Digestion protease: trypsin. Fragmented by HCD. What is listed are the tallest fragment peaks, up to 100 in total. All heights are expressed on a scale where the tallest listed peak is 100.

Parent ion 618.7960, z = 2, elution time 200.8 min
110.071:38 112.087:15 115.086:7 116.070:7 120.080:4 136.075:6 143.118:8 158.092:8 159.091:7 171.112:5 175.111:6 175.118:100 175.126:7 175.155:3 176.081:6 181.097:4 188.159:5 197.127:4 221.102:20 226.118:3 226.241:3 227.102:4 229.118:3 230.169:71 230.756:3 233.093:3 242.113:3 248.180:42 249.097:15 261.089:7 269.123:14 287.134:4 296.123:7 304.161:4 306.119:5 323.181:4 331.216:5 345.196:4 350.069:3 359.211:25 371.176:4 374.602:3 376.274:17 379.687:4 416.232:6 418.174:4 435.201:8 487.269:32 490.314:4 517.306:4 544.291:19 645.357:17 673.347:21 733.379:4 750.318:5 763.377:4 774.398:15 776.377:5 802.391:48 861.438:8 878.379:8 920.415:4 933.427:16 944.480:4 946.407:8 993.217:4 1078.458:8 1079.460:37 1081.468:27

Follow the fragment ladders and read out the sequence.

Precursor record: m/z 618.7960 | charge 2+ | neutral mass 1235.577 Da.

y fragments, read from the C-terminus, starting with one water and one proton (19.018):
y1 175.118: +156.100 = R
y2 304.161: +129.043 = E
y3 435.201: +131.040 = M
y5 750.318: +315.117 = maybe E + W; order not shown
y6 878.379: +128.061 = Q
Beyond the last y ion, up to the whole peptide (MH+): 358.21 = E with the terminal +229.16

Start at 1.007 (a proton) and follow the b series from the N-terminus:
b1 359.211: +358.204 = E with the terminal +229.16
b2 487.269: +128.058 = Q
b3 673.347: +186.078 = W
b4 802.391: +129.044 = E
b5 933.427: +131.036 = M
(MH+ - H2O) less the final b ion: 285.15 = maybe E + R, or V + W; order not shown

The peptide assignment is [TMT6plex]-EQWEMER, for which the calculated mass is 1235.581 Da.

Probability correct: 0.99
Peak assignments: 112.087 = imm R-NH3; 158.092 = y1-NH3; 159.091 = imm W; 175.118 = y1; 230.169 = tag ion; 287.134 = y2-NH3; 304.161 = y2; 331.216 = a1; 359.211 = b1; 418.174 = y3-NH3; 435.201 = y3; 487.269 = b2; 645.357 = a3; 673.347 = b3; 750.318 = y5; 774.398 = a4; 802.391 = b4; 878.379 = y6; 933.427 = b5